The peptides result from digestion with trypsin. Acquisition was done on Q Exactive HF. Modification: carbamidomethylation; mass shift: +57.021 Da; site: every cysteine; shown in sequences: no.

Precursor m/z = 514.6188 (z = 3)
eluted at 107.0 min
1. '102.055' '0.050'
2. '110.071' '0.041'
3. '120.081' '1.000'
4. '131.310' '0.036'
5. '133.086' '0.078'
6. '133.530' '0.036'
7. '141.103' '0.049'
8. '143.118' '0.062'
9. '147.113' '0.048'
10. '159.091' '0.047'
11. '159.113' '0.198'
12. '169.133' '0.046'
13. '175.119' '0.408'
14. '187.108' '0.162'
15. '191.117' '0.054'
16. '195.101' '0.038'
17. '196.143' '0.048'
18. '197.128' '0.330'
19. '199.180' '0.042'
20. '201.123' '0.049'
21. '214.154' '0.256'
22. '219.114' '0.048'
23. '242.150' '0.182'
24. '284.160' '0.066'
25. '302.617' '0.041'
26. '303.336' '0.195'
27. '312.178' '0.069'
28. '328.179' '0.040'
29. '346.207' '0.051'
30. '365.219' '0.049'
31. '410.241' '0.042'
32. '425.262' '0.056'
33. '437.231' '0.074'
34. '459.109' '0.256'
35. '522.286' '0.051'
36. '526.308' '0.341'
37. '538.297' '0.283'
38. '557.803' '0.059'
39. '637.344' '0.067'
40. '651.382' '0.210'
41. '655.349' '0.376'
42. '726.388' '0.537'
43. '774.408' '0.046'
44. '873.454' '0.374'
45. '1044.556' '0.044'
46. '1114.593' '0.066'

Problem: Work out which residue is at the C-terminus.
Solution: Arginine, written R.

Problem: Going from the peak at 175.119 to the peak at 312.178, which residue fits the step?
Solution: The interval measures 137.059 and matches histidine (H), residue mass 137.059.

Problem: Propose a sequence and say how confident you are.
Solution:
1. QLSVAGLFAETIHR | 99%

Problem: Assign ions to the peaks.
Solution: immonium E at 102.055, immonium H at 110.071, immonium F at 120.081, int SV-CO at 159.113, y1 at 175.119, int SV at 187.108, int FA-CO at 191.117, int LS at 201.123, a2 at 214.154, int FA at 219.114, b2 at 242.150, y2 at 312.178, y5++ at 328.179, b4-H2O at 410.241, y3 at 425.262, y7++ at 437.231, y9++ at 522.286, y4 at 526.308, b6-H2O at 538.297, y10++ at 557.803, y5-H2O at 637.344, b7-H2O at 651.382, y5 at 655.349, y6 at 726.388, y7 at 873.454, y10 at 1114.593

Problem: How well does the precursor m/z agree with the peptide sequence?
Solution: Error in ppm: -1.0 (calculated m/z 514.6193).

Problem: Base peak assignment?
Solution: The ion immonium F accounts for m/z 120.081: the immonium ion of phenylalanine.

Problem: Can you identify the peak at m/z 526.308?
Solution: Peak m/z 526.308 -> y4: the last 4 residues (TIHR), charge 1+.